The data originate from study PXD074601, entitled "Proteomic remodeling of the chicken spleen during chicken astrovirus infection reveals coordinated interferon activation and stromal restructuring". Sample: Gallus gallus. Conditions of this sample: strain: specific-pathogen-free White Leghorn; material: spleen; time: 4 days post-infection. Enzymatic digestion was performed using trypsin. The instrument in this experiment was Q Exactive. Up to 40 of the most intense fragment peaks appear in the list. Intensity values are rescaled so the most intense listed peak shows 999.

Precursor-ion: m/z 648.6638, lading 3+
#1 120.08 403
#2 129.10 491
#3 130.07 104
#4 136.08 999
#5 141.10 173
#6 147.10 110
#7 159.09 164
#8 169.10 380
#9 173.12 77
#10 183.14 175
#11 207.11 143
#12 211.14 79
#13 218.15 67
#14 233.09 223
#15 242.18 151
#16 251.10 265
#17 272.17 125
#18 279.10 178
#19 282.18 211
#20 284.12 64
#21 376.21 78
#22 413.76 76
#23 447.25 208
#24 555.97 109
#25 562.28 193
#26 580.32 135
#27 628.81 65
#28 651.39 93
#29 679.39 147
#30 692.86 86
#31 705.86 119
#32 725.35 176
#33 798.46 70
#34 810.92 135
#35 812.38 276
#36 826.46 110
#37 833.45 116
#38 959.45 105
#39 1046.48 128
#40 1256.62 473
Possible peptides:
* YDPALKPLSFSYDAGTAK | 0.99
Modifications: none
Calculated mass: 1942.9676 Da
Explained intensity: 70%
Backbone bonds with an ion: 11 of 17
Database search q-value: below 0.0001
Protein match: Carbonic anhydrase 2 (CA2, P07630)
Position in protein: 40-57
Species: Gallus gallus
Observed mass: 1942.970 Da
Residues whose order the peaks leave open: Y1-D2, P3-L5, P7-L8, G15-T16, A17-K18
Peaks accounted for:
#1 120.08 403 (imm(F))
#2 129.10 491 (y1-18)
#3 130.07 104 (?)
#4 136.08 999 (imm(Y))
#5 141.10 173 (int. PA-28)
#6 147.10 110 (?)
#7 159.09 164 (?)
#8 169.10 380 (int. PA)
#9 173.12 77 (?)
#10 183.14 175 (?)
#11 207.11 143 (?)
#12 211.14 79 (int. PL)
#13 218.15 67 (y2)
#14 233.09 223 (?)
#15 242.18 151 (?)
#16 251.10 265 (a2)
#17 272.17 125 (?)
#18 279.10 178 (b2)
#19 282.18 211 (int. PAL)
#20 284.12 64 (?)
#21 376.21 78 (y4)
#22 413.76 76 (?)
#23 447.25 208 (y5)
#24 555.97 109 (y16^3+)
#25 562.28 193 (y6)
#26 580.32 135 (?)
#27 628.81 65 (y12^2+)
#28 651.39 93 (?)
#29 679.39 147 (?)
#30 692.86 86 (y13^2+)
#31 705.86 119 (?)
#32 725.35 176 (y7)
#33 798.46 70 (?)
#34 810.92 135 (?)
#35 812.38 276 (y8)
#36 826.46 110 (?)
#37 833.45 116 (y16^2+)
#38 959.45 105 (y9)
#39 1046.48 128 (y10)
#40 1256.62 473 (y12)